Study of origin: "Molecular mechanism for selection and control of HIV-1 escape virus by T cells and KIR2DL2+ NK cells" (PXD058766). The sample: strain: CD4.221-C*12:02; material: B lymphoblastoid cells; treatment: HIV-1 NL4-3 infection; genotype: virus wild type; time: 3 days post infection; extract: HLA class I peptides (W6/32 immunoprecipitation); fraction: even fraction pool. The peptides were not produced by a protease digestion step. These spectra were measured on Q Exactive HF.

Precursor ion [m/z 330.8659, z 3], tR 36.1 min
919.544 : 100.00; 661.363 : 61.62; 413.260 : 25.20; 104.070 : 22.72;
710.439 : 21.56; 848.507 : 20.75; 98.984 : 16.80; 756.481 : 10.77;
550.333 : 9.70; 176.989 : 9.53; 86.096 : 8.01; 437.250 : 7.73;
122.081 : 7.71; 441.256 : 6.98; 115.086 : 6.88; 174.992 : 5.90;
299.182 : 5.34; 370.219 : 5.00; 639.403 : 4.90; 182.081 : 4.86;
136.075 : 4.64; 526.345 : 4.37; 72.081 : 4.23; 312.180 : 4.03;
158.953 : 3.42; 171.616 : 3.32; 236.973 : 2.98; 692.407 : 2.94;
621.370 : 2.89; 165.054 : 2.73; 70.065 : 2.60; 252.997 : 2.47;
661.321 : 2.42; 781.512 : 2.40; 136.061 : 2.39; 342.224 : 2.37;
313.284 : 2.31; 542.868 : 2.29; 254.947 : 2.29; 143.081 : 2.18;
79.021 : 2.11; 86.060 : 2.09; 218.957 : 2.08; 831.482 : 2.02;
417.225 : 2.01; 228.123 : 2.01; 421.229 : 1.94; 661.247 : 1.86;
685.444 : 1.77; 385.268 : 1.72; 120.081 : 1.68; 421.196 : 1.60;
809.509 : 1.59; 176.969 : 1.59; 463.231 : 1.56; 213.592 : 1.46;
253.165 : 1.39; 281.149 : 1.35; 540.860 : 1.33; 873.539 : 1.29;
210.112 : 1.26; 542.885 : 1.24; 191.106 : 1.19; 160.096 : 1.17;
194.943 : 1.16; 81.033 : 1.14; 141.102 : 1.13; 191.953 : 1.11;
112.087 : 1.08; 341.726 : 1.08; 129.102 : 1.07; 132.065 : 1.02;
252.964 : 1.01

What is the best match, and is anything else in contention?
  AARAALRVY | 99%

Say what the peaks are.
182.081 is y1, 281.149 is y2, 437.250 is y3, 550.333 is y4, 621.370 is y5, 692.407 is y6, 848.507 is y7, 919.544 is y8, 143.081 is b2, 299.182 is b3, 370.219 is b4, 441.256 is b5, 710.439 is b7, 809.509 is b8, 831.482 is y7-NH3, 115.086 is a2, 342.224 is a4, 413.260 is a5, 781.512 is a8, 72.081 is imm. V, 86.096 is imm. L/I, 112.087 is imm. R-NH3, 136.075 is imm. Y